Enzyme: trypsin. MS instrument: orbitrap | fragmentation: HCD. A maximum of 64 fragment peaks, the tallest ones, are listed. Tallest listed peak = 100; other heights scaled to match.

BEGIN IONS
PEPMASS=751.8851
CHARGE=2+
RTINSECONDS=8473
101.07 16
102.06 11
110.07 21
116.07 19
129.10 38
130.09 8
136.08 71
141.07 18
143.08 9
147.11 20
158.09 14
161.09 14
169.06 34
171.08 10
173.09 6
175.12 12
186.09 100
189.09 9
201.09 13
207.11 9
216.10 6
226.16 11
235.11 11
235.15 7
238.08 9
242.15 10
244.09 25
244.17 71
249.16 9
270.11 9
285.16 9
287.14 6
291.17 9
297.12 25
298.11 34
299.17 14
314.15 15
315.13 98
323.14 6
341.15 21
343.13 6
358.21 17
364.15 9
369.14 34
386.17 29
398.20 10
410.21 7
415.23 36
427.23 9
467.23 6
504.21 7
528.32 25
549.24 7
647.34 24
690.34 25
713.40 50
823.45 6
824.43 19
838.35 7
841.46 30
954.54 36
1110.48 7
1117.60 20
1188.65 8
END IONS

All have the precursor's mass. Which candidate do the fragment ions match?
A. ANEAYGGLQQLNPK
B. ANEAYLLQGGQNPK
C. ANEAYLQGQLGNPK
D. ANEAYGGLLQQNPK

C, namely ANEAYLQGQLGNPK. Matched fragment ions of the b and y series: 10 for A, 11 for B, 14 for C and 10 for D.

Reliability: confident
Assignments: Imm-Q 101.07, Imm-E 102.06, y1-H2O 129.10, y1-NH3 130.09, Imm-Y 136.08, y1 147.11, a2 158.09, b2-NH3 169.06, int(EA-CO) 173.09, b2 186.09, int(EA) 201.09, int(AY-CO) 207.11, int(NE-CO) 216.10, y2-H2O 226.16, int(AY) 235.11, int(LQ) 242.15, int(NE) 244.09, y2 244.17, int(LGN) 285.16, a3 287.14, b3-H2O 297.12, b3-NH3 298.11, int(LQG) 299.17, int(QGQ) 314.15, b3 315.13, y3 358.21, int(EAY) 364.15, b4-NH3 369.14, b4 386.17, y4-NH3 398.20, y4 415.23, int(LQGQ) 427.23, y5 528.32, b5 549.24, y7 713.40, y8-NH3 824.43, y8 841.46, y9 954.54, y10 1117.60, y11 1188.65